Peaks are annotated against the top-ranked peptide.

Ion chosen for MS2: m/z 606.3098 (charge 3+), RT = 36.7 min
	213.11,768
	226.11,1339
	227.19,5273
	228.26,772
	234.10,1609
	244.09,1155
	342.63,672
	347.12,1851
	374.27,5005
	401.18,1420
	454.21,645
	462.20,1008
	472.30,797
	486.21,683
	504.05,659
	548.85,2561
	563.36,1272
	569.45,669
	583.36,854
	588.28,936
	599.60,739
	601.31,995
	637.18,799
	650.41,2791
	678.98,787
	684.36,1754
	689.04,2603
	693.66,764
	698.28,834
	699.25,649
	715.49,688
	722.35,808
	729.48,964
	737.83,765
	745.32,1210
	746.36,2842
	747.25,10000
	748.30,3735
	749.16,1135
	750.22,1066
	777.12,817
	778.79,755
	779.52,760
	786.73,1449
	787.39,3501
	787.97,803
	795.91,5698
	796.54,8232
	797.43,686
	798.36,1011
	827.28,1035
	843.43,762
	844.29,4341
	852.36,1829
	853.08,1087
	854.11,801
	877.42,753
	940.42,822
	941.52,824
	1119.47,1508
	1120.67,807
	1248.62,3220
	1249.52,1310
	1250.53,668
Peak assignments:
| m/z | ion |
|---|---|
| 234.10 | y2+ |
| 347.12 | y3+ |
| 462.20 | y4+ |
| 563.36 | y5+ |
| 650.41 | y6+ |
| 747.25 | y7+ |
| 374.27 | y7++ |
| 1119.47 | y10+ |
| 1248.62 | y11+ |
| 689.04 | y12++ |
| 746.36 | y13++ |
| 795.91 | y14++ |
| 852.36 | y15++ |
| 227.19 | b2+ |
| 569.45 | b5+ |
| 698.28 | b6+ |
| 941.52 | b8+ |
| 843.43 | y15-H2O++ |
| 748.30 | y7+ M+1 |
| 1120.67 | y10+ M+1 |
| 1249.52 | y11+ M+1 |
Rank 1: ILVDKEENEPSTDLSK
Estimated confidence: secure
PTMs: none | Monoisotopic mass: 1815.9102 Da | Precursor error: -1.4 ppm | Share of listed intensity explained: 51% | Backbone bonds with an ion: 13 of 15 | Precursor neutral mass: 1815.908 Da | Residues whose order the peaks leave open: E7-N8, S15-K16

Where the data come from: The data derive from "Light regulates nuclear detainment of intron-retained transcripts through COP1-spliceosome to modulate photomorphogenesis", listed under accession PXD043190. The specimen is from Arabidopsis thaliana. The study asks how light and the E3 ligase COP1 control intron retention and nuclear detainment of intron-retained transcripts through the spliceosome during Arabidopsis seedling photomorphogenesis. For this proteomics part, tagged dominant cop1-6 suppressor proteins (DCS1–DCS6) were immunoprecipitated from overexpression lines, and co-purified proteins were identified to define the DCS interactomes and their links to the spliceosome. Sample conditions: genotype: DCS5 overexpression (YFP tag); treatment: immunoprecipitation bait DCS5 (YFP tag). The sample was digested using trypsin. Spectra from Orbitrap Fusion, fragmentation method HCD. Fragment masses are of low resolution, good to about 0.5 m/z.